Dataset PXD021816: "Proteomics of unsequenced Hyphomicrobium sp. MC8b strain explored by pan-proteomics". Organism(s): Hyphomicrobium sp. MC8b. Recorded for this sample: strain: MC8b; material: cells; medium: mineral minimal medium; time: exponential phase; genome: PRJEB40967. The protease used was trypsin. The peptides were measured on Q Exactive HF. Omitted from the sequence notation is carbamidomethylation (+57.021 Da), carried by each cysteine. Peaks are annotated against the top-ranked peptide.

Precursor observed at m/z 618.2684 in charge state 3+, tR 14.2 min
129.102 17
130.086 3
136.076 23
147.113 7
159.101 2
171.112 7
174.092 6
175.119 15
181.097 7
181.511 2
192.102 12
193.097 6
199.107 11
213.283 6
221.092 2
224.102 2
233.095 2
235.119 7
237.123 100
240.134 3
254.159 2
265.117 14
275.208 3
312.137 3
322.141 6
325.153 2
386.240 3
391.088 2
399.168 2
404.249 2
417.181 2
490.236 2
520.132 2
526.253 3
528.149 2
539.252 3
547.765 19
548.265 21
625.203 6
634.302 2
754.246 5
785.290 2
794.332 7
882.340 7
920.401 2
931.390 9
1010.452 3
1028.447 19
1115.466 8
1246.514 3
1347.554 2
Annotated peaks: a2 at 237.123, imm(Y) at 136.076, y8 at 1028.447, y1-H2O at 129.102, b2 at 265.117, PT internal at 199.107, y7 at 931.390, y9 at 1115.466, PT-CO internal at 171.112, y6 at 794.332, PT-H2O internal at 181.097, PH internal at 235.119, y1 at 147.113, PHCDD internal at 625.203, YG-CO internal at 193.097, b3 at 322.141, PHCDDE internal at 754.246, y1-NH3 at 130.086, y2 at 275.208, y10 at 1246.514, y3-H2O at 386.240, y3 at 404.249, CDDE internal at 520.132, TM internal at 233.095, YG internal at 221.092, y11 at 1347.554, SPTM internal at 417.181, y5 at 634.302, HCDD internal at 528.149, CDD internal at 391.088
Putative peptide: TYGSPTMSPHCDDEKK - near certain
Explained intensity: 71%
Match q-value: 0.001
Protein match: Phosphomannomutase / phosphoglucomutase (SAMN04488557_4163, A0A1I7NWU2)
Neutral mass: 1851.783 Da
Order not fixed by the main ion series: T1-Y2, S4-P5